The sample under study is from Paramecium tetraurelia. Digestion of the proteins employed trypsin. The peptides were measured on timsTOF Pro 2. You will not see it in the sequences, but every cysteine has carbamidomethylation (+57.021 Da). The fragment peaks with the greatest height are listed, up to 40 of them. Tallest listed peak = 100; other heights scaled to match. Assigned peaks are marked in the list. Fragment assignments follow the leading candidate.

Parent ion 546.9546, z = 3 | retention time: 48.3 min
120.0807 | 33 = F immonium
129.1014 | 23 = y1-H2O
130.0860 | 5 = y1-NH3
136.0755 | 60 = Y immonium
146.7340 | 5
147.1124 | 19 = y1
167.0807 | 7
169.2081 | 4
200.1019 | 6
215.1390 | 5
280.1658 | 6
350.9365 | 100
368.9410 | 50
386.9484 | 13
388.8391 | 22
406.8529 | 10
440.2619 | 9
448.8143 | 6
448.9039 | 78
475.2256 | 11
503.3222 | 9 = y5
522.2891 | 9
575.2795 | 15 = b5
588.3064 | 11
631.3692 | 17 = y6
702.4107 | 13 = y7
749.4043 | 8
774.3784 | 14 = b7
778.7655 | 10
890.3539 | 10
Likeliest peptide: KSDPFAQYAQTIAAK
Est. probability: 90%
Other contenders: none in contention
Mods: none | Precursor error: +0.4 ppm | Cleavages seen: 6 of 14 | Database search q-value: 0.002 | Precursor neutral mass: 1637.842 Da